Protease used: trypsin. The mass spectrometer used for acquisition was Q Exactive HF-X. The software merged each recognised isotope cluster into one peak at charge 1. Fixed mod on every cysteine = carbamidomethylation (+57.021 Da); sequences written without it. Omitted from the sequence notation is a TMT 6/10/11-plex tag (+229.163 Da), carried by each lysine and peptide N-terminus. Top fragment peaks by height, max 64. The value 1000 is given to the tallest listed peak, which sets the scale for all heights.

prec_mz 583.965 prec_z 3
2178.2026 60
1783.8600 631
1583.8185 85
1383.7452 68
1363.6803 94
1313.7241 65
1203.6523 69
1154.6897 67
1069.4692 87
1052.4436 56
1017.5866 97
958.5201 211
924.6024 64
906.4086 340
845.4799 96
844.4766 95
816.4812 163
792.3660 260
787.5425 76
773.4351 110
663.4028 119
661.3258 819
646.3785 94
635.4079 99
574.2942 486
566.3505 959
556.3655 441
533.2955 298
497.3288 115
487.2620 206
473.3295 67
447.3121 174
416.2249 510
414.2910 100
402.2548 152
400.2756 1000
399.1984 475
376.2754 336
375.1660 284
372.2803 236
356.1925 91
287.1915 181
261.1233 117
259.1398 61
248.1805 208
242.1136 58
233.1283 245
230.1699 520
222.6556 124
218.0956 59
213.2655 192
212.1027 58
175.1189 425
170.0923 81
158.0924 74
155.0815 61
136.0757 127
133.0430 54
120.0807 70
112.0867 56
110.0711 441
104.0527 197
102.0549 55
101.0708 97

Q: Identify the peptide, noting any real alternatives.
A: GLPSPYNMSSAPGSR
Certainty: very high

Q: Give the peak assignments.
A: 104.0527 (imm. M), 112.0867 (imm. R-NH3), 136.0757 (imm. Y), 155.0815 (int. PG), 158.0924 (y1-NH3), 175.1189 (y1), 230.1699 (tag ion), 233.1283 (int. PY-CO), 242.1136 (int. PGS), 261.1233 (int. PY), 287.1915 (b1), 372.2803 (a2), 375.1660 (int. PYN), 399.1984 (y4-NH3), 400.2756 (b2), 416.2249 (y4), 487.2620 (y5), 497.3288 (b3), 566.3505 (b4-H2O), 574.2942 (y6), 661.3258 (y7), 663.4028 (b5-H2O), 792.3660 (y8), 816.4812 (a6), 844.4766 (b6), 845.4799 (b6 iso1), 906.4086 (y9), 958.5201 (b7), 1052.4436 (y10-NH3), 1069.4692 (y10)

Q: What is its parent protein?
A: Desmoplakin (DSP, P15924), residues 2812 to 2826.